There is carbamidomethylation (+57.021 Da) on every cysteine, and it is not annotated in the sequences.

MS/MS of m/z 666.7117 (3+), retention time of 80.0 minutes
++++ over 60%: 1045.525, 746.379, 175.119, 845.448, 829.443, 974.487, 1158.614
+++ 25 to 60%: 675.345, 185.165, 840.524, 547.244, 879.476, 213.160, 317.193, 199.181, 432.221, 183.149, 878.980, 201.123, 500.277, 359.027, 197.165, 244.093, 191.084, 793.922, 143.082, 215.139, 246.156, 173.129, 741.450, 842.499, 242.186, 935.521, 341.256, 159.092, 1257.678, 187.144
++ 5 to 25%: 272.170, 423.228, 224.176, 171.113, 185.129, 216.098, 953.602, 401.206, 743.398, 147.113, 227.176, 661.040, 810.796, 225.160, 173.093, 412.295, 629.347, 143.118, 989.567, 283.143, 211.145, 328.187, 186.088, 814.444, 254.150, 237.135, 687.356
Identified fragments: 175.119: y1; 246.156: y2; 317.193: y3; 432.221: y4; 547.244: y5; 675.345: y6; 746.379: y7; 845.448: y8; 423.228: y8^2; 974.487: y9; 1045.525: y10; 1158.614: y11; 1257.678: y12; 629.347: y12^2; 743.398: y14^2; 793.922: y15^2; 829.443: y16^2; 878.980: y17^2; 935.521: y18^2; 242.186: b2; 341.256: b3; 412.295: b4; 741.450: b7; 840.524: b8; 953.602: b9; 224.176: b2-H2O; 225.160: b2-NH3; 661.040: precursor-NH3^3; 143.082: int AA; 143.118: int VA-CO; 171.113: int VA; 173.093: int AT; 185.129: int LA; 185.165: int LV-CO; 187.144: int TL-CO; 213.160: int LV; 215.139: int TL; 328.187: int LDV; 401.206: int ATLD; 879.476: y17^2 iso1
Sequence: KLVATLDVLAEVAKDDAAR (confidence 0.99)
Elemental formula: C87H152N24O29; Mass error: -1.2 ppm; Intensity explained: 73%; Backbone bonds with an ion: 17 of 18; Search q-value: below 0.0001; Protein match: Adventurous gliding motility protein AgmK (agmK, Q1D2V1); Location: 786-804

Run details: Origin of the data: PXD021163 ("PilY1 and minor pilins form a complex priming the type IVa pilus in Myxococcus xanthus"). Sample: Myxococcus xanthus DK 1622. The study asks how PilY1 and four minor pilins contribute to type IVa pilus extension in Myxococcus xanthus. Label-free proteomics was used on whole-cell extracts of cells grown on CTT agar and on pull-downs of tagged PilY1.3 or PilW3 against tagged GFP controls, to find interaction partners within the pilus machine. The sample: strain: DK1622 derivative. enzyme=trypsin. Run on Q Exactive.